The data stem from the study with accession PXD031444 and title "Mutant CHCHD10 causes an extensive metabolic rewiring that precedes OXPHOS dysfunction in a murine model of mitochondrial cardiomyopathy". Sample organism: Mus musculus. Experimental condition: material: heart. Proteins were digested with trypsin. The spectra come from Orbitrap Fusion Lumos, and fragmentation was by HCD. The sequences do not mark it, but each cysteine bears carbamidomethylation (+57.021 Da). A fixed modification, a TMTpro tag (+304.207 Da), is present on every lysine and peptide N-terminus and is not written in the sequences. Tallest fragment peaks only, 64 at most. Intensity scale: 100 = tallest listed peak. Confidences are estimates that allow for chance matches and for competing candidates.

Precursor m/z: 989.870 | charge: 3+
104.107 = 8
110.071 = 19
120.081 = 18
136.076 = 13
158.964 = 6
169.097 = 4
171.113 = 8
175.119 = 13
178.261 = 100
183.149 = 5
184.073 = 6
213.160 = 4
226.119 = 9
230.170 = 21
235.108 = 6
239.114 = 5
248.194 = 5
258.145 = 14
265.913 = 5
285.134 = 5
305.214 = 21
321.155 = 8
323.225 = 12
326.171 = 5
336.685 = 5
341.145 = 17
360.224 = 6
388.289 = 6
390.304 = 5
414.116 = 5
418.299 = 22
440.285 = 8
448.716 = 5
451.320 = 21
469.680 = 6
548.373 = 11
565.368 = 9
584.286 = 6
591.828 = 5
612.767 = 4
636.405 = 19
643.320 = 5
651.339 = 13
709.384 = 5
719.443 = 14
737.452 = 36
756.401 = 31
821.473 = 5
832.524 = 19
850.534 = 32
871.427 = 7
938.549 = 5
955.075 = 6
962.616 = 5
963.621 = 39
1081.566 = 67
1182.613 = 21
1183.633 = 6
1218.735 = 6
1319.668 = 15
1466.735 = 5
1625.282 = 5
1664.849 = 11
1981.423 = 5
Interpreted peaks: 175.119 y1 +R, 643.320 y5, 756.401 y6 +L, 871.427 y7 +D, 1081.566 y9 +PL, 1182.613 y10 +T, 1319.668 y11 +H, 1466.735 y12 +F, 1664.849 y14 +PT, 418.299 b1 +L, 565.368 b2 +F, 636.405 b3 +A, 737.452 b4 +T, 850.534 b5 +L, 963.621 b6 +L, 651.339 y11-H2O^2+, 719.443 b4-H2O, 832.524 b5-H2O, 390.304 a1, 226.119 internal-PQ, 235.108 internal-YA, 239.114 internal-HT, 285.134 internal-FH, 326.171 internal-PLD, 341.145 internal-PQD, 584.286 internal-PTFHT, 110.071 imm(H), 120.081 imm(F), 136.076 imm(Y), 305.214 cleaved tag
Top candidate: LFATLLPQDPTFHTPLDLYAYAR 99%
PTMs: only the fixed ones | Matched intensity: 60% | Backbone bonds with an ion: 15 of 22 | Protein match: Galectin-3-binding protein (Lgals3bp, Q07797) | Location: 246-268 | Species: Mus musculus | Measured neutral mass: 2966.588 Da | Residues the ladder does not order: P7-D9, P10-T11, P15-L16, Y19-A22